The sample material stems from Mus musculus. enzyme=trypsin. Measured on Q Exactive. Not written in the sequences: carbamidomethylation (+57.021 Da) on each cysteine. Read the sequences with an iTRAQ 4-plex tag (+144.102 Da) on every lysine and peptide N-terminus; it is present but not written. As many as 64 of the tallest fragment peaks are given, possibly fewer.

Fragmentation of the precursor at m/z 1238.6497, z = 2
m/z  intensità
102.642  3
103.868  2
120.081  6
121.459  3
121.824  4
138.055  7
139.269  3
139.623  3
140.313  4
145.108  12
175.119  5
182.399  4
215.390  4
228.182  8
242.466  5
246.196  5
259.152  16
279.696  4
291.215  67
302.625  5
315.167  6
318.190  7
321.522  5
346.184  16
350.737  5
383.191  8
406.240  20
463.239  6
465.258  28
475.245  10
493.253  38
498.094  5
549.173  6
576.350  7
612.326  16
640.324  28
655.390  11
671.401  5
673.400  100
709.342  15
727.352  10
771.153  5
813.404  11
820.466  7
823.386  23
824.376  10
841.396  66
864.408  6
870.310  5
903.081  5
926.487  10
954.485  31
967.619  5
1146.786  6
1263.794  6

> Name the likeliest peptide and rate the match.
NSFFSNIILSGGSTSFPGLDK
Est. probability: 99%

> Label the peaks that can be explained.
673.40: y5 | 291.22: y1 | 841.40: b6 | 493.25: b3 | 954.49: b7 | 640.32: b4 | 465.26: a3 | 823.39: b6-H2O | 406.24: y2 | 346.18: b2 | 259.15: b1 | 612.33: a4 | 709.34: b5-H2O | 145.11: cleaved tag | 813.40: a6 | 655.39: y5-H2O | 475.25: b3-H2O | 926.49: a7 | 727.35: b5 | 824.38: b6-NH3 | 383.19: int(PGLD) | 318.19: a2 | 576.35: y4 | 820.47: y6 | 315.17: int(SNI) | 120.08: F immonium

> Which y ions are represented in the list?
y1, y2, y4, y5 and y6.

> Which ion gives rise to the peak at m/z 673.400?
Peak m/z 673.400 -> y5: the last 5 residues (PGLDK), charge 1+.

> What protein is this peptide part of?
Actin-related protein T3 (Actrt3, Q8BXF8), residues 285 to 305.